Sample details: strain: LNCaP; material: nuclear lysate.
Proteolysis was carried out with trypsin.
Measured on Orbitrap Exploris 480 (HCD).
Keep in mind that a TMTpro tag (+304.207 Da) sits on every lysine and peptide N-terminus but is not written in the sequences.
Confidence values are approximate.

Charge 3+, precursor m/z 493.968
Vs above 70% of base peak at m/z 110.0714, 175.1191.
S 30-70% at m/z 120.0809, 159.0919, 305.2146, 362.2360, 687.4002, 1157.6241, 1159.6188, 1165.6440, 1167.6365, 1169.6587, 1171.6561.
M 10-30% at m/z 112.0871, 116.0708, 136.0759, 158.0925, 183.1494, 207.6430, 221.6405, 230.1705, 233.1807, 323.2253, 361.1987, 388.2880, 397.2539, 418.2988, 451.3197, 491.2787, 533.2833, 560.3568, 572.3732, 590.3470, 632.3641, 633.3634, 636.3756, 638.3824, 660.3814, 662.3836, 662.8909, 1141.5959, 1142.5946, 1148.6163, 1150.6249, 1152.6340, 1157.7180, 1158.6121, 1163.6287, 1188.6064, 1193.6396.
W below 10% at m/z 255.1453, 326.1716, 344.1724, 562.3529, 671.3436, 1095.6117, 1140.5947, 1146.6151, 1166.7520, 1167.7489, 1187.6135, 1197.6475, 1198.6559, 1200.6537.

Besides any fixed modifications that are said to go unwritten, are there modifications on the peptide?
No, nothing to report.

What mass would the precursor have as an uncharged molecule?
1478.882 Da, found by subtracting 1.00728 from the m/z and multiplying the difference by 3.

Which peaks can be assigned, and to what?
175.1191 -> y1 +R | 361.1987 -> y2 +W | 397.2539 -> y3^2+ +K | 362.2360 -> b1 +G | 572.3732 -> b3 +PL | 687.4002 -> b4 +D | 560.3568 -> b5^2+ +K | 158.0925 -> y1-NH3 | 344.1724 -> y2-NH3 | 326.1716 -> internal PLD | 112.0871 -> immonium R-NH3 | 159.0919 -> immonium W | 305.2146 -> cleaved tag

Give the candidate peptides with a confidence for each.
  GPLDKWR - firm